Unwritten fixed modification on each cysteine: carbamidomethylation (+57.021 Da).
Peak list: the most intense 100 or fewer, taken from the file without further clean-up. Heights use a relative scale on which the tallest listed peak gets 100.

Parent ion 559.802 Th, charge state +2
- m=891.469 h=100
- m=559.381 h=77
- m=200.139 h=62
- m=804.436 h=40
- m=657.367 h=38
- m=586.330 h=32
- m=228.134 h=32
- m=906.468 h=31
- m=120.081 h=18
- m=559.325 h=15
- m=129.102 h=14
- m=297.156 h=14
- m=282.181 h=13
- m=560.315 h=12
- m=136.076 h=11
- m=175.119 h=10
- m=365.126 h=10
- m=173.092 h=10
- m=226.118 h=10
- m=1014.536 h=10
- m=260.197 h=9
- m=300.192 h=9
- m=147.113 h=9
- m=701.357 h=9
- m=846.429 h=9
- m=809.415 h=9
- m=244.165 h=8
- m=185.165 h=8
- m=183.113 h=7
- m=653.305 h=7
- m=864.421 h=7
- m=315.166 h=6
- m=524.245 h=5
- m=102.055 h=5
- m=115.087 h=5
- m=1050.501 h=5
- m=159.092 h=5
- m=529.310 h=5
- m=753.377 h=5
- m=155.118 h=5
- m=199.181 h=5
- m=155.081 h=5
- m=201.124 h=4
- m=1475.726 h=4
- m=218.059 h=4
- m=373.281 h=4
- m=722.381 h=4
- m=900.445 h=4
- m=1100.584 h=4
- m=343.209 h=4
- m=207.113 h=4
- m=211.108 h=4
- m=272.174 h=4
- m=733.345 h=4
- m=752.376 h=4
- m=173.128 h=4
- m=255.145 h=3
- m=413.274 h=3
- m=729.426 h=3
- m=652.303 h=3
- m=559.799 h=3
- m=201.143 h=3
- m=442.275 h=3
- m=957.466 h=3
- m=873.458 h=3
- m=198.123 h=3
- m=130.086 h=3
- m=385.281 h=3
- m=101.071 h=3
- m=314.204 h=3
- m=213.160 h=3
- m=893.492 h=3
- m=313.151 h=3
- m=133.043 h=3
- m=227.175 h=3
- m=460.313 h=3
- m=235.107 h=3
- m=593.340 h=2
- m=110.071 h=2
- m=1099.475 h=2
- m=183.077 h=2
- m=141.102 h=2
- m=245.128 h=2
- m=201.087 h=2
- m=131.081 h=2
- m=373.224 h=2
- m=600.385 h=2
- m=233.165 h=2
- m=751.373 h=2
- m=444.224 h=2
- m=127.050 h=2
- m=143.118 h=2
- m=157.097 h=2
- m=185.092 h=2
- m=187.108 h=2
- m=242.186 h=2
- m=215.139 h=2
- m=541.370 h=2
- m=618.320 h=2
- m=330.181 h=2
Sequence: NLSFAGSVAPR
ID confidence: high
Modifications: none; Intensity explained: 47%; Bonds covered: 9 of 10; Protein match: Nuclear pore complex protein Nup133b (NbNup133b, W6JJC4); Position in protein: 560-570
Identified fragments: 175.119 [y_1+], 272.174 [y_2+], 343.209 [y_3+], 442.275 [y_4+], 529.310 [y_5+], 586.330 [y_6+], 657.367 [y_7+], 804.436 [y_8+], 891.469 [y_9+], 228.134 [b_2+], 315.166 [b_3+], 255.145 [y_2-NH3+], 873.458 [y_9-H2O+], 211.108 [b_2-NH3+], 297.156 [b_3-H2O+], 444.224 [b_4-H2O+], 200.139 [a_2+], 559.799 [precursor++], 173.128 [int(LS-CO)], 183.113 [int(LS-H2O)], 187.108 [int(SV)], 201.124 [int(LS)], 207.113 [int(SF-CO)], 235.107 [int(SF)], 120.081 [imm F], 201.143 [a_2+ iso1]

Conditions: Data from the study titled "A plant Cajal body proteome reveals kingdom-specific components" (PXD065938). The sample was obtained from Nicotiana benthamiana. Conditions of this sample: material: leaf nuclear fractions and isolated Cajal bodies; extract: fluorescence-activated sorted nuclei and particles, crosslink reversed; method: label-free, Orbitrap Exploris 480, top20 HCD; pooled peak list. enzyme=trypsin. Fragment peaks have been charge-reduced to 1+ wherever their charge could be determined.